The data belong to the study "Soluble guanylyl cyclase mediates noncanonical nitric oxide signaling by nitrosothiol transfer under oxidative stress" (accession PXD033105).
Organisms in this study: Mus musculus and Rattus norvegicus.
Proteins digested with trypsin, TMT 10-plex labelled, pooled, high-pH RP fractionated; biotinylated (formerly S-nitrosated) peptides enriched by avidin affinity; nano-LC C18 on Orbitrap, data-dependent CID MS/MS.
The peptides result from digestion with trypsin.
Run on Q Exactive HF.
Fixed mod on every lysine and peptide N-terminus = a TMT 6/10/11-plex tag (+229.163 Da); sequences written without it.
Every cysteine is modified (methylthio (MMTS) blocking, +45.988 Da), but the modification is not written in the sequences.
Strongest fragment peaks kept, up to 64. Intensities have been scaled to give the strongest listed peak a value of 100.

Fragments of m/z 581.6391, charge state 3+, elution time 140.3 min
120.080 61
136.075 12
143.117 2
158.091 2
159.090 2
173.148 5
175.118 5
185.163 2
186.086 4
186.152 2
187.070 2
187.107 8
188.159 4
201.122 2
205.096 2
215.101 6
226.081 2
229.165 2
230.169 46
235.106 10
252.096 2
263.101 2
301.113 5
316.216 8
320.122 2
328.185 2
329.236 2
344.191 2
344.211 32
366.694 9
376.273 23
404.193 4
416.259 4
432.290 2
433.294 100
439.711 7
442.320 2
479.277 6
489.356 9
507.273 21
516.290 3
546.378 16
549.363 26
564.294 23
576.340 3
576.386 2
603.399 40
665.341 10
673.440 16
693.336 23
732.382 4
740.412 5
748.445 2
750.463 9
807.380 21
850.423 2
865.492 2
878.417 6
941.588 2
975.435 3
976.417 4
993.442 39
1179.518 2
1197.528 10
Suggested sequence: NYGENADFGLGK
Assignment confidence: very high, 99%
Chemical formula: C72[13C]8H121N17[15N]2O24; Theoretical neutral mass: 1741.9041 Da; Explained intensity: 79%; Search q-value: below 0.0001
Identified fragments: F immonium at 120.08 | Y immonium at 136.08 | NA-CO internal at 158.09 | NA internal at 186.09 | GE internal at 187.07 | FG internal at 205.10 | tag ion at 230.17 | DF-CO internal at 235.11 | DF internal at 263.10 | GEN internal at 301.11 | a(1) at 316.22 | DFG internal at 320.12 | b(1) at 344.21 | y(1) at 376.27 | y(2) at 433.29 | a(2) at 479.28 | b(2) at 507.27 | y(3) at 546.38 | b(3) at 564.29 | y(4) at 603.40 | a(4) at 665.34 | b(4) at 693.34 | y(5) at 750.46 | b(5) at 807.38 | a(6) at 850.42 | y(6) at 865.49 | b(6) at 878.42 | b(7)-H2O at 975.44 | b(7)-NH3 at 976.42 | b(7) at 993.44 | b(9)-H2O at 1179.52 | b(9) at 1197.53